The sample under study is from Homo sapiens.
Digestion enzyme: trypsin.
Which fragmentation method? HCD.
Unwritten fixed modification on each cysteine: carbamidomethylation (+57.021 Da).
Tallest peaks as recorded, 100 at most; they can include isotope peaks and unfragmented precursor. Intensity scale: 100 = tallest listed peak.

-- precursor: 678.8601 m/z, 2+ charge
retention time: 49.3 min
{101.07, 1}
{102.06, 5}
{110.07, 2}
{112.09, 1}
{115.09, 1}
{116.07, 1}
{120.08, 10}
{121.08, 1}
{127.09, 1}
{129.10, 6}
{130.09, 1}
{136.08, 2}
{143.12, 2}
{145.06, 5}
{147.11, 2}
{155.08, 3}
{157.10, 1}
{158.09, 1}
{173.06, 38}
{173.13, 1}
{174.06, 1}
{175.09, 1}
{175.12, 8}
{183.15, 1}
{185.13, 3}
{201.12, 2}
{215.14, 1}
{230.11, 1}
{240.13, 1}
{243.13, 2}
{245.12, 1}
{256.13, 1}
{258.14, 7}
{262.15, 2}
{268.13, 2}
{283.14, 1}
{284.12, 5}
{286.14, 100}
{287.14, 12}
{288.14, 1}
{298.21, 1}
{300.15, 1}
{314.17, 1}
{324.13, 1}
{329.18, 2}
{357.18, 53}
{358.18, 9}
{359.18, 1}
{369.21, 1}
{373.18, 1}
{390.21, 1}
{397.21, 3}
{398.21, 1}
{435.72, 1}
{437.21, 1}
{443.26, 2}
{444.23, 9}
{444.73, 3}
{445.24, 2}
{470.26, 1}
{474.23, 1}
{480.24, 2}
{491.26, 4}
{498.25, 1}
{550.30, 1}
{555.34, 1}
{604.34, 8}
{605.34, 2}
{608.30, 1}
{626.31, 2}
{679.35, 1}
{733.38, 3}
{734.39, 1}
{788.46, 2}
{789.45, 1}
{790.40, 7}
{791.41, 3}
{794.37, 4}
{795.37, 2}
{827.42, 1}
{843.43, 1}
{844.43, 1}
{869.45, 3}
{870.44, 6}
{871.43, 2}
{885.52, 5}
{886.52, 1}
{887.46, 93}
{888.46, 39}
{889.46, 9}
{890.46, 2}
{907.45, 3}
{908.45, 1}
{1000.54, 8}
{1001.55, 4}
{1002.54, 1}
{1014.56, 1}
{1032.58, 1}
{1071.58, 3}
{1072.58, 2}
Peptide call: (carb)-ELALPGELTQSR, 99%
Modifications: carbamylation on the N-terminus; Chemical formula: C57H97N17O21; Monoisotopic mass: 1355.7045 Da; Precursor error: +0.8 ppm; Matched intensity: 88%; Species: Homo sapiens; Measured neutral mass: 1355.706 Da; Residues whose order the peaks leave open: none
Peak annotations: 175.12 (y1+ +R), 262.15 (y2+ +S), 390.21 (y3+ +Q), 491.26 (y4+ +T), 604.34 (y5+ +L), 733.38 (y6+ +E), 790.40 (y7+ +G), 887.46 (y8+ +P), 444.23 (y8++), 1000.54 (y9+ +L), 1071.58 (y10+ +A), 173.06 (b1+ +(carb)-E), 286.14 (b2+ +L), 357.18 (b3+ +A), 470.26 (b4+ +L), 158.09 (y1-NH3+), 245.12 (y2-NH3+), 373.18 (y3-NH3+), 474.23 (y4-NH3+), 869.45 (y8-H2O+), 870.44 (y8-NH3+), 435.72 (y8-NH3++), 268.13 (b2-H2O+), 145.06 (a1+), 258.14 (a2+), 329.18 (a3+), 127.09 (int. PG-CO), 155.08 (int. PG), 185.13 (int. LA), 215.14 (int. LT), 230.11 (int. TQ), 243.13 (int. EL), 284.12 (int. PGE), 298.21 (int. LAL), 300.15 (int. GEL), 397.21 (int. LPGE), 498.25 (int. PGELT), 626.31 (int. PGELTQ), 101.07 (immonium Q), 102.06 (immonium E), 112.09 (immonium R-NH3), 174.06 (b1+ isotope), 287.14 (b2+ isotope), 288.14 (b2+ 2nd isotope), 358.18 (b3+ isotope), 359.18 (b3+ 2nd isotope), 398.21 (int. LPGE isotope), 444.73 (y8++ isotope), 445.24 (y8++ 2nd isotope), 605.34 (y5+ isotope), 734.39 (y6+ isotope), 791.41 (y7+ isotope), 871.43 (y8-NH3+ isotope), 888.46 (y8+ isotope), 889.46 (y8+ 2nd isotope), 890.46 (y8+ 3rd isotope), 1001.55 (y9+ isotope), 1002.54 (y9+ 2nd isotope), 1072.58 (y10+ isotope)